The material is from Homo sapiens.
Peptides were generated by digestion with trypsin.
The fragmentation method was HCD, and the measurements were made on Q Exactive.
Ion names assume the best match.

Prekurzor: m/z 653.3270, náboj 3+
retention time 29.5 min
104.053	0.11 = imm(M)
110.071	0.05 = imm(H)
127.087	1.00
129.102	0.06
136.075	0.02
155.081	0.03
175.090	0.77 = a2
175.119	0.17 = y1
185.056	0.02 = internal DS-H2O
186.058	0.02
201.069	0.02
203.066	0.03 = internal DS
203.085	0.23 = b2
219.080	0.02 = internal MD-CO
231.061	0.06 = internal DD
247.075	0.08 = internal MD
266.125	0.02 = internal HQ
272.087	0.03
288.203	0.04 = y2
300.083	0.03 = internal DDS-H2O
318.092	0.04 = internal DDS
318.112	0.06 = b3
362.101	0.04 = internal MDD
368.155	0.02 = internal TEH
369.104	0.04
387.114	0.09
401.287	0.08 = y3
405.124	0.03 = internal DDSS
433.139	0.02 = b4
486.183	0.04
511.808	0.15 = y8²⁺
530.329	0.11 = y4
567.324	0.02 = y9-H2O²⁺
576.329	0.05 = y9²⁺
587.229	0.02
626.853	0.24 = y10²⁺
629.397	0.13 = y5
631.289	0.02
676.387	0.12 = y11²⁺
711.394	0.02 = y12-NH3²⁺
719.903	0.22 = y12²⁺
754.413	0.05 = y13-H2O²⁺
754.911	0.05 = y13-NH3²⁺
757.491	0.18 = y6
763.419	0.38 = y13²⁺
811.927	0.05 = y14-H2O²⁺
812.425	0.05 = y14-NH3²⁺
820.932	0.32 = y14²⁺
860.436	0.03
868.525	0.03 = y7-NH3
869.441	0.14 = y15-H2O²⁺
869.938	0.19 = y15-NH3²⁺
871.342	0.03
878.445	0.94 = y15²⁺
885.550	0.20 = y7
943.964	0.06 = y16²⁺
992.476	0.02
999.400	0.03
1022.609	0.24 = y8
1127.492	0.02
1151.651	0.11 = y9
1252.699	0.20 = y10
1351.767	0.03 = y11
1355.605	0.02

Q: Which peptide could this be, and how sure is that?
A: AMDDSSVTEHQKVELLR
Confidence: 99%

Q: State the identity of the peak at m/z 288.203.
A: m/z 288.203 corresponds to y2, i.e. the last 2 residues (LR), charge 1+.